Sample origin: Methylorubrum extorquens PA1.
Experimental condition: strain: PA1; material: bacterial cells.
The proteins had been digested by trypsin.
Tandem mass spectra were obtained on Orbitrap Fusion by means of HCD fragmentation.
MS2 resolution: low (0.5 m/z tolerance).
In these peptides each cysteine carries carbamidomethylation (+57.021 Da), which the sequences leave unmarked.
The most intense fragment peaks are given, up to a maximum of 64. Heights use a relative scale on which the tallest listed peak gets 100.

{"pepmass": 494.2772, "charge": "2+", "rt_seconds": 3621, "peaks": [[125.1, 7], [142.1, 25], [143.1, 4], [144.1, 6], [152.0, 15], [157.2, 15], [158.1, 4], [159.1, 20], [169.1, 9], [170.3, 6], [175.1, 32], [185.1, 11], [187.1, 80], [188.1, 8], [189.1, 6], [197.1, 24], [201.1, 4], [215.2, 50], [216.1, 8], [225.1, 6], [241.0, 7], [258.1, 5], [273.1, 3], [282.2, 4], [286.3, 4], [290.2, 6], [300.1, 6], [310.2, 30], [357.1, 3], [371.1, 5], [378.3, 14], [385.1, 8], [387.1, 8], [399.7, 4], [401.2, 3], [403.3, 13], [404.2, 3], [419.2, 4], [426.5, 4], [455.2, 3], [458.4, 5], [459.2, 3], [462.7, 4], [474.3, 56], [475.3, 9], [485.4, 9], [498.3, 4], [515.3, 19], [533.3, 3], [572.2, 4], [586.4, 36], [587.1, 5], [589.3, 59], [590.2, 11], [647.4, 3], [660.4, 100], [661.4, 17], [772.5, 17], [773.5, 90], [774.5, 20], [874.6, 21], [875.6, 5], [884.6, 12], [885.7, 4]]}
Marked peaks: 175.1 y1+ +R, 290.2 y2+ +D, 403.3 y3+ +L, 474.3 y4+ +A, 589.3 y5+ +D, 660.4 y6+ +A, 773.5 y7+ +L, 874.6 y8+ +T, 215.2 b2+ +LT, 157.2 y1-H2O+, 273.1 y2-NH3+, 378.3 y7-H2O++, 197.1 b2-H2O+, 310.2 b3-H2O+, 187.1 a2+, 485.4 prec-H2O++, 404.2 y3+ iso1, 475.3 y4+ iso1, 590.2 y5+ iso1, 661.4 y6+ iso1, 774.5 y7+ iso1, 875.6 y8+ iso1
Putative peptide: LTLADALDR
Chance of being right: 99%
Other possibilities: nothing close
PTMs: none; Elemental formula: C42H74N12O15; Calculated mass: 986.5397 Da; Intensity explained: 67%; Bonds covered: 8 of 8; Observed mass: 986.540 Da; Order taken from the database: none